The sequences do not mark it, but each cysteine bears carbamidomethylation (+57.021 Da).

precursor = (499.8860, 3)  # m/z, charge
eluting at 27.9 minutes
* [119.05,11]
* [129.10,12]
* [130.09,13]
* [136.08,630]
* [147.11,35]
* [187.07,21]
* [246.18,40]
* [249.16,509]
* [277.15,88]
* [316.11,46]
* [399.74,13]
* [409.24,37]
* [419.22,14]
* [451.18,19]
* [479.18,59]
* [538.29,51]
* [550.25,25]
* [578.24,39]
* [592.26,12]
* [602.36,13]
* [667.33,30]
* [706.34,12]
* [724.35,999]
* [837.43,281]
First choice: DCCFEISAPDKR (0.60) or another sequence or form (0.40)
Peak identities: no ion series assigned
Likely also present: YLGEEYVK/2 at m/z 500.75, with 147.11 y1, 246.18 y2, 277.15 b2, 409.24 y3, 538.29 y4, 592.26 b5, 667.33 y5, 724.35 y6, 837.43 y7

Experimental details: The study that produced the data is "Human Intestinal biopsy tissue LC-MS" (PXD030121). Sample organism: Homo sapiens. Biopsy ground in liquid nitrogen, TCA/acetone precipitation, urea solubilisation, reduction/alkylation, trypsin digestion; EASY-nLC 1200 nanoflow LC, Orbitrap Exploris 480, label-free. The sample: material: colon biopsy tissue; clinical group: severe ulcerative colitis; treatment: none (no infliximab history). The protease here was trypsin. Fragmentation was carried out by HCD, with Orbitrap Exploris 480 as the instrument.